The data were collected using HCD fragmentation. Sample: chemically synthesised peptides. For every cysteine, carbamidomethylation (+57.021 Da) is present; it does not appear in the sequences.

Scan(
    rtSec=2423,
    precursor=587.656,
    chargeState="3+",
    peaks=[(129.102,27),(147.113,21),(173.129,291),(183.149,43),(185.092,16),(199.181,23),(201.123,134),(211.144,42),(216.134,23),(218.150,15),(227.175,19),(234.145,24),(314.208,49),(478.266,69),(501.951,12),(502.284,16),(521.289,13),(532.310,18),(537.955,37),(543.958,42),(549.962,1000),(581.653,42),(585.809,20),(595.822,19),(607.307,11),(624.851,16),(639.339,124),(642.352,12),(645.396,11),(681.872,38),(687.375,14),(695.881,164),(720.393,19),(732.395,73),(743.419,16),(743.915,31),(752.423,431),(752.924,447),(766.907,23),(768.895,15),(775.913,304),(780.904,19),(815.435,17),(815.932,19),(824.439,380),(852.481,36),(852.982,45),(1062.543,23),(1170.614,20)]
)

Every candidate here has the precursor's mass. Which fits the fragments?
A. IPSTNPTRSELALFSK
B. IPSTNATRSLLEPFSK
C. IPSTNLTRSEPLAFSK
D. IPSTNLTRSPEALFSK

B = IPSTNATRSLLEPFSK. Number of matched b and y ions: 8 for A, 13 for B, 8 for C and 8 for D.

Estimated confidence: 99%
Peak labels:
| m/z | ion |
|---|---|
| 129.102 | y1-H2O |
| 147.113 | y1 |
| 183.149 | a2 |
| 211.144 | b2 |
| 216.134 | y2-H2O |
| 234.145 | y2 |
| 314.208 | int(SLL) |
| 478.266 | y4 |
| 521.289 | b10++ |
| 549.962 | y15+++ |
| 581.653 | parent-H2O+++ |
| 607.307 | y5 |
| 624.851 | y11++ |
| 642.352 | b12++ |
| 681.872 | y12++ |
| 720.393 | y6 |
| 732.395 | y13++ |
| 766.907 | y14-H2O++ |
| 775.913 | y14++ |
| 815.435 | y15-H2O++ |
| 815.932 | y15-NH3++ |
| 824.439 | y15++ |